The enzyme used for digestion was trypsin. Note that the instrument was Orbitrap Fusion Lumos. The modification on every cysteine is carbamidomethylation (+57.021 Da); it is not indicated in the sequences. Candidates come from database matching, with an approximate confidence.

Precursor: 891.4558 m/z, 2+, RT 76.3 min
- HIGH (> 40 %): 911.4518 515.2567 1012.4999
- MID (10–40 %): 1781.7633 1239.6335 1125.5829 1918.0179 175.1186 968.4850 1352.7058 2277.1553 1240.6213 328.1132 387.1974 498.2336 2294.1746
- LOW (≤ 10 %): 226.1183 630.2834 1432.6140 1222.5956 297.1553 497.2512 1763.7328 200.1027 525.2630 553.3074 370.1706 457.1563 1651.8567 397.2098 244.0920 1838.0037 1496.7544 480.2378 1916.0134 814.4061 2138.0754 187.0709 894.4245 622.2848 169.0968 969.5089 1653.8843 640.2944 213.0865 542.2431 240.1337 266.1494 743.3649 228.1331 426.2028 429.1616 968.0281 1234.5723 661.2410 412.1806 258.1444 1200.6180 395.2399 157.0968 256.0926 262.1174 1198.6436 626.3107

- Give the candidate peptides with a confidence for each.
  VGEGSLNLTPAIDQPDR [very strong]

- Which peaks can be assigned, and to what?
  911.4518 (y8), 515.2567 (y4), 1012.4999 (y9), 1239.6335 (y11), 1125.5829 (y10), 175.1186 (y1), 1352.7058 (y12), 387.1974 (y3), 498.2336 (y4-NH3), 226.1183 (internal-QP), 630.2834 (y5), 1222.5956 (y11-NH3), 497.2512 (y4-H2O), 525.2630 (b6-H2O), 370.1706 (y3-NH3), 397.2098 (internal-PAID), 244.0920 (internal-DQ), 1496.7544 (y14), 814.4061 (y7), 187.0709 (internal-GE), 894.4245 (y8-NH3), 169.0968 (internal-PA), 640.2944 (b7-NH3), 213.0865 (internal-PD), 743.3649 (y6), 228.1331 (internal-LN), 412.1806 (b5-H2O), 258.1444 (a3), 157.0968 (b2)

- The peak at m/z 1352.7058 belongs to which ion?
  At m/z 1352.7058: y12, corresponding to the last 12 residues (LNLTPAIDQPDR), charge 1+.